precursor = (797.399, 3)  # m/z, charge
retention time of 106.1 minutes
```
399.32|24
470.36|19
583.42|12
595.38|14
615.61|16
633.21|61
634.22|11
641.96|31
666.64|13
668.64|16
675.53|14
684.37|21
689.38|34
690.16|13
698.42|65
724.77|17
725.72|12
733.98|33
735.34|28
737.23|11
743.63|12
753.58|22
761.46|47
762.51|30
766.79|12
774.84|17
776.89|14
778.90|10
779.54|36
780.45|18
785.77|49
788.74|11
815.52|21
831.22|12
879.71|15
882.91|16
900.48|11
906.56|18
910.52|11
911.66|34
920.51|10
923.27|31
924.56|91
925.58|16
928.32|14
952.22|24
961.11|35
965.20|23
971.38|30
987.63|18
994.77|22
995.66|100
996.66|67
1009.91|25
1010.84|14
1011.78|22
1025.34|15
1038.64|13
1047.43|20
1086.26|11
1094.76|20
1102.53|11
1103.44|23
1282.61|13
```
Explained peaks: [(399.32, "y3 +TIR[Label:13C(6)15N(4)]"), (470.36, "y4 +A"), (761.46, "y6 +QY"), (924.56, "y7 +Y"), (995.66, "y8 +A"), (923.27, "y15(2+)"), (910.52, "b8"), (1282.61, "b11 +EEN"), (641.96, "b11(2+)"), (698.42, "b12(2+) +I"), (733.98, "b13(2+) +A"), (815.52, "b14(2+) +Y"), (879.71, "b15(2+) +Q"), (961.11, "b16(2+) +Y"), (906.56, "y7-H2O"), (689.38, "b12-H2O(2+)"), (987.63, "b17-H2O(2+)"), (1094.76, "b19-H2O(2+)"), (762.51, "y6 iso1"), (925.58, "y7 iso1")]
Putative peptide: EELSSDK[Label:13C(6)15N(2)]LEENIAYQYATIR[Label:13C(6)15N(4)]
Confidence in the match: confident
Chemical formula: C91[13C]12H162N20[15N]6O38
Explained intensity: 43%
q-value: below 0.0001
Taxon: Staphylococcus aureus

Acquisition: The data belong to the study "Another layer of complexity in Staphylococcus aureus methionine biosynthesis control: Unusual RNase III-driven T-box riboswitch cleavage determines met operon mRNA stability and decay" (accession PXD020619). Species of origin: Staphylococcus aureus subsp. aureus str. Newman. Protease for the digest: trypsin. Note that fragmentation was by CID. The fragment scans are low resolution (about ±0.5 m/z).